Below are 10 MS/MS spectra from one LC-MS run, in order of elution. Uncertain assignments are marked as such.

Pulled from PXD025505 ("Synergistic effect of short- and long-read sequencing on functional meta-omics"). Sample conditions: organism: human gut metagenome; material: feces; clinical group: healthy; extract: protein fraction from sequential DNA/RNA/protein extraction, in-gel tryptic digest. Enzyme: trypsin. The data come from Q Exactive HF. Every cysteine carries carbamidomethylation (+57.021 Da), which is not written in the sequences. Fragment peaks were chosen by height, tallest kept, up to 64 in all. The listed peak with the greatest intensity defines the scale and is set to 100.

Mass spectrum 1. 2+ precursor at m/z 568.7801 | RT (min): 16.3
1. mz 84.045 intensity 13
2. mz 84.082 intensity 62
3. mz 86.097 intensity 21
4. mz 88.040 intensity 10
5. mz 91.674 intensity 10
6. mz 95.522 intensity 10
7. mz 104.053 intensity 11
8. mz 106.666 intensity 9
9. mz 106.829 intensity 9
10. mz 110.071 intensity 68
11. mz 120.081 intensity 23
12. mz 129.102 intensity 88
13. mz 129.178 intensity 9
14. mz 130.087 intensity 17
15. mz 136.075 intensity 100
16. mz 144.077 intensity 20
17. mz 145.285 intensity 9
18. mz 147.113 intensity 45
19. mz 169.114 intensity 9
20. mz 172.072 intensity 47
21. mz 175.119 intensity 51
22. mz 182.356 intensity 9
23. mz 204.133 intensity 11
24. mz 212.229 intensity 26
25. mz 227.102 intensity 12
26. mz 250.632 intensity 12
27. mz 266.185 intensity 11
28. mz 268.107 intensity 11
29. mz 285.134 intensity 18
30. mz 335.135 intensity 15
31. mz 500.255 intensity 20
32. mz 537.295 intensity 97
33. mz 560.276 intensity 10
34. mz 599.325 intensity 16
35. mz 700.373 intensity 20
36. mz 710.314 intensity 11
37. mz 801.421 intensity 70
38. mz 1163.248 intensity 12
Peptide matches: {"NGYTTVTSHR picked at isotope +1": "99%"}
Assigned peaks: 175.119 [y1]; 500.255 [y4]; 599.325 [y5]; 700.373 [y6]; 801.421 [y7]; 172.072 [b2]; 335.135 [b3]; 144.077 [a2]; 110.071 [imm. H]; 136.075 [imm. Y]

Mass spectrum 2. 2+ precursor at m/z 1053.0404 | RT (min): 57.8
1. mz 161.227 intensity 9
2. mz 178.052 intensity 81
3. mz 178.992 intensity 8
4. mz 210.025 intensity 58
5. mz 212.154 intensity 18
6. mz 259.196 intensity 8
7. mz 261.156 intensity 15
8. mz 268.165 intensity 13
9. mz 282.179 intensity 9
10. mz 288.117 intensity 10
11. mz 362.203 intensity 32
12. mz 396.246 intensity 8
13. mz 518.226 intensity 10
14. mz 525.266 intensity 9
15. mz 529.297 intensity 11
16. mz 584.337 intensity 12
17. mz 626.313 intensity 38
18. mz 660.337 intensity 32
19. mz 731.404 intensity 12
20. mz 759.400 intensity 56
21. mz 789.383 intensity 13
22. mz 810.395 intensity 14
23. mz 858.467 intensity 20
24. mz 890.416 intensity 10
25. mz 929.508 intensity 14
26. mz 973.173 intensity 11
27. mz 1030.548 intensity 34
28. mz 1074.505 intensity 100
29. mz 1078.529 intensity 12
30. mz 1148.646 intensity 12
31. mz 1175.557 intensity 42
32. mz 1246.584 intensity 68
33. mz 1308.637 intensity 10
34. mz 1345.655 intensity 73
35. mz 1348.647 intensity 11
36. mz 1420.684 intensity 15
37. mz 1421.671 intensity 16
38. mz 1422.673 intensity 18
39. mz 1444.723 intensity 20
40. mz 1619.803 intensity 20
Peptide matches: {"KLTDAMVVVSPSSYTYTGGK picked at isotope +1": "90%"}
Assigned peaks: 261.156 [y3]; 362.203 [y4]; 525.266 [y5]; 626.313 [y6]; 789.383 [y7]; 1246.584 [y12]; 1345.655 [y13]; 1444.723 [y14]; 529.297 [b5]; 660.337 [b6]; 759.400 [b7]; 858.467 [b8]; 288.117 [internal TDA]

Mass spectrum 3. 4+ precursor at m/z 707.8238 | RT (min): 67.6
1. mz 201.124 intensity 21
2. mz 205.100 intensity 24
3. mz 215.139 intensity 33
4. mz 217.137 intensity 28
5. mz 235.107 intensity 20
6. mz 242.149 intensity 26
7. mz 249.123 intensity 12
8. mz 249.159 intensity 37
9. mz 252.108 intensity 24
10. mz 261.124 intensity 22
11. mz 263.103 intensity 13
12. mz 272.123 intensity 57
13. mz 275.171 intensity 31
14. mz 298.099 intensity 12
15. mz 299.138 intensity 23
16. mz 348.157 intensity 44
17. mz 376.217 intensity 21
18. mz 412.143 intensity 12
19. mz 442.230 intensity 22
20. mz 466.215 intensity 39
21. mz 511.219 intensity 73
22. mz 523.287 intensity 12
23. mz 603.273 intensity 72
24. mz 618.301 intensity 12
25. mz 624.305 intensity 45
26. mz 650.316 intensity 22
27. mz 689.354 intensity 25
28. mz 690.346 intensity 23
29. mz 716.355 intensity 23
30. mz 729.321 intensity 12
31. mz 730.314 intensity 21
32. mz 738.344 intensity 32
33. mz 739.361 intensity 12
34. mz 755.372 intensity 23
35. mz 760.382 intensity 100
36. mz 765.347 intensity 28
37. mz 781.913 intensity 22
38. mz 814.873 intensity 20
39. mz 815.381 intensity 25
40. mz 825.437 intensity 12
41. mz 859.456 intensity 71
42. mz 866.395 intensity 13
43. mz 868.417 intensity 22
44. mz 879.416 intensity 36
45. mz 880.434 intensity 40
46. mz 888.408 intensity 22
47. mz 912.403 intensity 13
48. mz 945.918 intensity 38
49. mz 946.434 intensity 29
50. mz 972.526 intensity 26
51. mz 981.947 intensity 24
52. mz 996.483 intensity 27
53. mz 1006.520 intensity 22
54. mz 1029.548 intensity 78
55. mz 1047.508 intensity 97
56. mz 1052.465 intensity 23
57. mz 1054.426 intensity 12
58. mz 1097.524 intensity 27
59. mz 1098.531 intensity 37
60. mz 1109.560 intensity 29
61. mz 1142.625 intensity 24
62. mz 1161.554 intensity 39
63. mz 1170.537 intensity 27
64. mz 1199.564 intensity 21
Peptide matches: {"SPYYINQADFVACHNPAYIHMGMK picked at isotope +1": "98%"}
Assigned peaks: 466.215 [y4]; 603.273 [y5]; 716.355 [y6]; 879.416 [y7]; 1047.508 [y9]; 1161.554 [y10]; 765.347 [y13 2+]; 814.873 [y14 2+]; 888.408 [y15 2+]; 945.918 [y16 2+]; 348.157 [b3]; 511.219 [b4]; 624.305 [b5]; 738.344 [b6]; 866.395 [b7]; 1052.465 [b9]; 261.124 [y2-NH3]; 815.381 [y14 2+ iso1]

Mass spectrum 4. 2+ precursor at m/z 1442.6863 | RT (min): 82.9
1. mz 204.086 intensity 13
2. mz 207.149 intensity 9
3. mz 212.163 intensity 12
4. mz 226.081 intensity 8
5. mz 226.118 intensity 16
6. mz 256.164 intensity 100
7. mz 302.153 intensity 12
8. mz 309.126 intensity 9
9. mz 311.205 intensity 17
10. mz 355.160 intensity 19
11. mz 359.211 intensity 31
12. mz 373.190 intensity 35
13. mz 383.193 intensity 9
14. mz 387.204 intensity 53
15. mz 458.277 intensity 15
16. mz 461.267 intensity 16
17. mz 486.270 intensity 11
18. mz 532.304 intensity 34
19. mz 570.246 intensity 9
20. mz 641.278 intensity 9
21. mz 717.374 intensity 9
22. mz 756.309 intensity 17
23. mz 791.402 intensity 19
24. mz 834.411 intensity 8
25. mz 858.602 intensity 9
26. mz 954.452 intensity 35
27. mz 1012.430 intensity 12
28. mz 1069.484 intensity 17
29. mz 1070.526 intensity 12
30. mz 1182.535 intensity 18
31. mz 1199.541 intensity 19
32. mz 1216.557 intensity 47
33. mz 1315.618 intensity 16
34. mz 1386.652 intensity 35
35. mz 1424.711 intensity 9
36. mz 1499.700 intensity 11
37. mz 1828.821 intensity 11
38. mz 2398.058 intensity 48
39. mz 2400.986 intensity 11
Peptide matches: {"AIAMVPQESQADQQAVFDYCVANISK picked at isotope +1": "90%"}
Assigned peaks: 461.267 [y4]; 532.304 [y5]; 791.402 [y7]; 954.452 [y8]; 1069.484 [y9]; 1216.557 [y10]; 1315.618 [y11]; 1386.652 [y12]; 1828.821 [y16]; 2398.058 [y21]; 1199.541 [y21 2+]; 256.164 [b3]; 387.204 [b4]; 486.270 [b5]; 359.211 [a4]; 458.277 [a5]; 226.118 [internal PQ]; 302.153 [internal AMV]; 355.160 [internal PQE]; 570.246 [internal PQESQ]

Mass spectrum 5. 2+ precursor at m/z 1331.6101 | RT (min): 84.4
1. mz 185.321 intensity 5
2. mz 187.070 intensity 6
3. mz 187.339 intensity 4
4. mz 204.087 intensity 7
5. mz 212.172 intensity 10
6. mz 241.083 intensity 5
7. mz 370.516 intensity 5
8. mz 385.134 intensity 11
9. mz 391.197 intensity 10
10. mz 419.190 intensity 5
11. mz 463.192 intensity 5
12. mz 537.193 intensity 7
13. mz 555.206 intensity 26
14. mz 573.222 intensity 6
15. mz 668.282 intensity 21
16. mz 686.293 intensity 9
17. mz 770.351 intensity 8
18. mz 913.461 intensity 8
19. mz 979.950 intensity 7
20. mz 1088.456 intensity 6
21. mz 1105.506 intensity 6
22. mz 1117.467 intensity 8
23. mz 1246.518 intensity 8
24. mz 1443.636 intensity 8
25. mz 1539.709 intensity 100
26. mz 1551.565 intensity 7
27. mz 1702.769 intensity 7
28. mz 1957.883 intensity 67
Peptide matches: {"ESEGSTIPTGYPPEVYCEEELFK picked at isotope +1": "60%", "other": "40%"}
Assigned peaks: 1117.467 [y8]; 1539.709 [y12]; 770.351 [y12 2+]; 1702.769 [y13]; 1957.883 [y16]; 385.134 [b4-H2O]; 573.222 [b6-H2O]; 686.293 [b7-H2O]; 187.070 [internal EG]; 419.190 [internal PTGY]

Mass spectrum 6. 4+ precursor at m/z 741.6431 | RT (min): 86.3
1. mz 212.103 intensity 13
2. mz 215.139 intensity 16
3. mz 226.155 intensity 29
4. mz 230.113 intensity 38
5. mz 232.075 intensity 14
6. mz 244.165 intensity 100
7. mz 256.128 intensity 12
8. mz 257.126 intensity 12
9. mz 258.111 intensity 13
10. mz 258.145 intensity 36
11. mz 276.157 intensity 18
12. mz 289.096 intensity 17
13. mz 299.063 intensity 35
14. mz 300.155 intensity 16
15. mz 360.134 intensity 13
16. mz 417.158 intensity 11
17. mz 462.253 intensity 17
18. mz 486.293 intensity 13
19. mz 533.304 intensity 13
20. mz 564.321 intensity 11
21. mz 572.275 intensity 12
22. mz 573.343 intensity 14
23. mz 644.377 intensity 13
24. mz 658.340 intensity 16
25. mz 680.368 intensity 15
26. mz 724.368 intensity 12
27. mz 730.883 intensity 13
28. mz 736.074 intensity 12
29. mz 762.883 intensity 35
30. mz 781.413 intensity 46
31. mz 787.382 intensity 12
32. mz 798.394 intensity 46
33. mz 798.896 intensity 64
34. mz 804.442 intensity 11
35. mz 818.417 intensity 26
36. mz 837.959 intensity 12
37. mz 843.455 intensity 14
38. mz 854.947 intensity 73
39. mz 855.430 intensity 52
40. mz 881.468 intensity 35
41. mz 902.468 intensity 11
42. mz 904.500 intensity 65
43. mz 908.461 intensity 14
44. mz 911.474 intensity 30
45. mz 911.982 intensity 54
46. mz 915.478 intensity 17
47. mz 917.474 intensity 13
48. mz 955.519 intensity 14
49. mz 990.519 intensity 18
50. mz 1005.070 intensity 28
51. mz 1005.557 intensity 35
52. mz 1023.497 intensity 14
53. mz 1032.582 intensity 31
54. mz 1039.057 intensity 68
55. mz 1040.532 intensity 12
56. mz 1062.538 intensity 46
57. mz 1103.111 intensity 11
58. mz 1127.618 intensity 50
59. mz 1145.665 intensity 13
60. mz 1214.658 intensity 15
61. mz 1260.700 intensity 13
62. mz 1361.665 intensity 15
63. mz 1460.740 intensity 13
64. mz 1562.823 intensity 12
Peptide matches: {"ADACQIVKPAFSLTAEDIKTEVLSVEK picked at isotope +1": "98%"}
Assigned peaks: 276.157 [y2]; 462.253 [y4]; 904.500 [y8]; 1032.582 [y9]; 1145.665 [y10]; 573.343 [y10 2+]; 1260.700 [y11]; 730.883 [y13 2+]; 781.413 [y14 2+]; 837.959 [y15 2+]; 881.468 [y16 2+]; 990.519 [y18 2+]; 1039.057 [y19 2+]; 1103.111 [y20 2+]; 902.468 [y24 3+]; 258.111 [b3]; 258.145 [y2-H2O]; 230.113 [a3]; 360.134 [internal ACQ]; 417.158 [internal TAED]

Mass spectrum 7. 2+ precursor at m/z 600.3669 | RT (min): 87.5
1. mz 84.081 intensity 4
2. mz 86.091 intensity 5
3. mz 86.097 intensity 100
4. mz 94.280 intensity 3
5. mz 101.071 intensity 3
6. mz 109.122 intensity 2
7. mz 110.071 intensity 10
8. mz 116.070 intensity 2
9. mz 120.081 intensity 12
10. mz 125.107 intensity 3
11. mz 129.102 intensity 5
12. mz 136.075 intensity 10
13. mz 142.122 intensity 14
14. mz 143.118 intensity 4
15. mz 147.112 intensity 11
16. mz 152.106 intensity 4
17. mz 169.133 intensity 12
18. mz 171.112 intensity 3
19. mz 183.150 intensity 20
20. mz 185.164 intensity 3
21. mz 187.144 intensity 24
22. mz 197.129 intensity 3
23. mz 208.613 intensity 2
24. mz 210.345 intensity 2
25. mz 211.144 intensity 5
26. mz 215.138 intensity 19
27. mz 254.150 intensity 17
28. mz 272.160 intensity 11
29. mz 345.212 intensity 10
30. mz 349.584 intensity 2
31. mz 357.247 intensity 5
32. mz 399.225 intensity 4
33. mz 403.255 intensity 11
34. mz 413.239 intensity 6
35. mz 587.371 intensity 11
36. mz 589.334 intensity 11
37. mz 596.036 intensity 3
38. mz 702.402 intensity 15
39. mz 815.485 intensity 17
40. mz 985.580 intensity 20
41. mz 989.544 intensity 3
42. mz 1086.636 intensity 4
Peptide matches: {"LTGLLDLALE(+14.02)K": "85%", "other": "15%"}
Error: +1.6 ppm
Assigned peaks: 147.112 [y1]; 403.255 [y3]; 587.371 [y5]; 702.402 [y6]; 815.485 [y7]; 985.580 [y9]; 1086.636 [y10]; 215.138 [b2]; 272.160 [b3]; 129.102 [y1-H2O]; 197.129 [b2-H2O]; 254.150 [b3-H2O]; 187.144 [a2]; 143.118 [internal GL-CO]; 171.112 [internal GL]; 399.225 [internal GLLD]; 413.239 [internal LDLA]; 84.081 [imm. K-NH3]; 86.097 [imm. L/I]

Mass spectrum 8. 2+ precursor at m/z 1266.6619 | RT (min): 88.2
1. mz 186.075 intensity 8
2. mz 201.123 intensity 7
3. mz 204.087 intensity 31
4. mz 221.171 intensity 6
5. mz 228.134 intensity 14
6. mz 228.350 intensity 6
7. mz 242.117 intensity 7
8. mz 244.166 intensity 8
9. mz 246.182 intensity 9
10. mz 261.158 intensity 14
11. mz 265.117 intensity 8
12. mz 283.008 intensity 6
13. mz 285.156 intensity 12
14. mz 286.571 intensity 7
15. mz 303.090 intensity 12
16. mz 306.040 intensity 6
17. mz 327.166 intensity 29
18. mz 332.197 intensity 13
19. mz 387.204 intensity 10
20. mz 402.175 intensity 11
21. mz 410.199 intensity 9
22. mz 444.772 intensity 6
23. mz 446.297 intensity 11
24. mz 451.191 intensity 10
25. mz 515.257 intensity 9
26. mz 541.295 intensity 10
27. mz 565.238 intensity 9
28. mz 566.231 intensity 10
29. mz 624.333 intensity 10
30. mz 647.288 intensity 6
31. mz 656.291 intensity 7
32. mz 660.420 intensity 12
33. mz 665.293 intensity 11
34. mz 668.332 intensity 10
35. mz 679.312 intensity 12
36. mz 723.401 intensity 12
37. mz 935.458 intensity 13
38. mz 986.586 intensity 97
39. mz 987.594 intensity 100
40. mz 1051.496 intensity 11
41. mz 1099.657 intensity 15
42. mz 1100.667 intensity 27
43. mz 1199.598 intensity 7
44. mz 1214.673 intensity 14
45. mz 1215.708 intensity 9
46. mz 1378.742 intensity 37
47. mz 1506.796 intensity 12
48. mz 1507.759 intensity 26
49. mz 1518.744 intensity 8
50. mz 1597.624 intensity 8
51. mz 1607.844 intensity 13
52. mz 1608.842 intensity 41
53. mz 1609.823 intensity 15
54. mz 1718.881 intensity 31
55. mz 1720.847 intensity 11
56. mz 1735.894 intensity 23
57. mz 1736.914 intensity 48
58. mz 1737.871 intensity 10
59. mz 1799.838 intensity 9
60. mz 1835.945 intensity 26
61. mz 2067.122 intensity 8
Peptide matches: {"INGFTYVQTEYDIPTQTLTVVK picked at isotope +2": "85%", "other": "15%"}
Assigned peaks: 246.182 [y2]; 446.297 [y4]; 660.420 [y6]; 986.586 [y9]; 1099.657 [y10]; 1506.796 [y13]; 1607.844 [y14]; 1735.894 [y15]; 228.134 [b2]; 285.156 [b3]; 1718.881 [y15-NH3]; 515.257 [b5-H2O]; 679.312 [b6-NH3]; 327.166 [internal PTQ]; 541.295 [internal PTQTL]; 987.594 [y9 iso1]; 1100.667 [y10 iso1]; 1608.842 [y14 iso1]

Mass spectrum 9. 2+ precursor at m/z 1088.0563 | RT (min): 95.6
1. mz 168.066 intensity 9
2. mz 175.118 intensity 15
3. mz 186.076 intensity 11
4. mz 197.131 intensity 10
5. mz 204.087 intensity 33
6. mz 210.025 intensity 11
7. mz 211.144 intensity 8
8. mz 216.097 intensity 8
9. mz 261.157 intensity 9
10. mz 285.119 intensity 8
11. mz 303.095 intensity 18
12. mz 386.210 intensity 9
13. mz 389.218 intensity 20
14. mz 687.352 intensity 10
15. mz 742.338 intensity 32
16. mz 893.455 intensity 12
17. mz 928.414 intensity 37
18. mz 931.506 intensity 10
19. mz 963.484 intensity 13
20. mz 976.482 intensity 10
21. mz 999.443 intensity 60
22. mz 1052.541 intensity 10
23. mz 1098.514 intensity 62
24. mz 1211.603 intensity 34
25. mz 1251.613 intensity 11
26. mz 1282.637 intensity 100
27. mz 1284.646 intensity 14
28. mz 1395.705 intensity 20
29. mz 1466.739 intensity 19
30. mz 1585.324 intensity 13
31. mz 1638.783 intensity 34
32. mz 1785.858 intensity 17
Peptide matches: {"IFQFGDAIAIVAADTEEHAR picked at isotope +1": "99%"}
Assigned peaks: 175.118 [y1]; 742.338 [y6]; 928.414 [y8]; 999.443 [y9]; 1098.514 [y10]; 1211.603 [y11]; 1282.637 [y12]; 1395.705 [y13]; 1466.739 [y14]; 1638.783 [y16]; 1785.858 [y17]; 893.455 [y17 2+]; 261.157 [b2]; 389.218 [b3]; 963.484 [b9]

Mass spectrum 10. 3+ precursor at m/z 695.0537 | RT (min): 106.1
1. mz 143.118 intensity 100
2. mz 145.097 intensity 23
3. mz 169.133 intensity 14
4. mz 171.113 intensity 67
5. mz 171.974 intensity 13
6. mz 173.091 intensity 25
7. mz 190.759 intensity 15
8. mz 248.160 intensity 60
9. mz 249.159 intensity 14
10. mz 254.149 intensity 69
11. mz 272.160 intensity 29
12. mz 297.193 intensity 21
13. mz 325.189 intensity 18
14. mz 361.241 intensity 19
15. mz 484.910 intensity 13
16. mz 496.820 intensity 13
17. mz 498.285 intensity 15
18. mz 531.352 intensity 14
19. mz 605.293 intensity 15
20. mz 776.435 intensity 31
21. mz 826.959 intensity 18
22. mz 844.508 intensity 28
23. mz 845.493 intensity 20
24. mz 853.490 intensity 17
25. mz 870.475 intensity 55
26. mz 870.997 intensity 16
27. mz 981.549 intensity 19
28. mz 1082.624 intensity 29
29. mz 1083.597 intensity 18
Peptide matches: {"GLTASTGLDALTHAIEGLITK picked at isotope +1": "99%"}
Assigned peaks: 248.160 [y2]; 361.241 [y3]; 531.352 [y5]; 844.508 [y8]; 1082.624 [y10]; 776.435 [y15 2+]; 826.959 [y16 2+]; 870.475 [y17 2+]; 171.113 [b2]; 272.160 [b3]; 254.149 [b3-H2O]; 325.189 [b4-H2O]; 143.118 [a2]; 145.097 [internal TA-CO]; 173.091 [internal TA]